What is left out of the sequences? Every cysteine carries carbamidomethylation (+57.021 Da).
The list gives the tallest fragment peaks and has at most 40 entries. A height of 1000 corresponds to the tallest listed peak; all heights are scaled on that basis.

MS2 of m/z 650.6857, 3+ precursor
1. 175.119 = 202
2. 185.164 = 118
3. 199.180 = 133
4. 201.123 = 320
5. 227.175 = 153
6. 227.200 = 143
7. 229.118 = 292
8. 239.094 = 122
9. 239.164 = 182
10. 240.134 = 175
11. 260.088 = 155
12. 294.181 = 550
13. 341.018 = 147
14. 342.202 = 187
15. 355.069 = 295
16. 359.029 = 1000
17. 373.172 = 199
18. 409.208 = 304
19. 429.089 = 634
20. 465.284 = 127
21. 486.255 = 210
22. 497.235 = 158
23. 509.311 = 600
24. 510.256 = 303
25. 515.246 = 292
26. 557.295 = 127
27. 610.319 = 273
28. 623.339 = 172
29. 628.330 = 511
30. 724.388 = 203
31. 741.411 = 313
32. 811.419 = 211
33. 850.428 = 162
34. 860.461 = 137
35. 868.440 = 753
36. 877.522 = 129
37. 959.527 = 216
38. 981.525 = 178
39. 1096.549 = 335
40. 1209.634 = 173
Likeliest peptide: AASGDLIIIDLGSTLTN[Deamidated]FK, probability 0.99
Theoretical neutral mass: 1949.0357 Da; Explained intensity: 58%
Identified fragments: y8 = 868.440; y2 = 294.181; b7 = 628.330; y10 = 1096.549; internal-DL-CO = 201.123; b8 = 741.411; y3 = 409.208; y4 = 510.256; b6 = 515.246; internal-DL = 229.118; b7-H2O = 610.319; y7 = 811.419; y6 = 724.388; internal-SGDL = 373.172; internal-DLI = 342.202; y9 = 981.525; y11 = 1209.634; y5 = 623.339; y8-H2O = 850.428; b6-H2O = 497.235; internal-SGD = 260.088; internal-LI = 227.175; internal-LI-CO = 199.180

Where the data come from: The sample under study is from Drosophila melanogaster. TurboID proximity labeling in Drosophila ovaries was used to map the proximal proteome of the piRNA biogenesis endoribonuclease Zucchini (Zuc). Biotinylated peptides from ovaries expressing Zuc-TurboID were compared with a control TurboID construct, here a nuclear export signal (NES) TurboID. Sample conditions: material: ovary; genotype: transgenic Zucchini-TurboID; treatment: bait: Zucchini-TurboID; extract: streptavidin-enriched biotinylated peptides. The proteins underwent trypsin digestion. Acquisition details: instrument Orbitrap Eclipse, fragmentation HCD.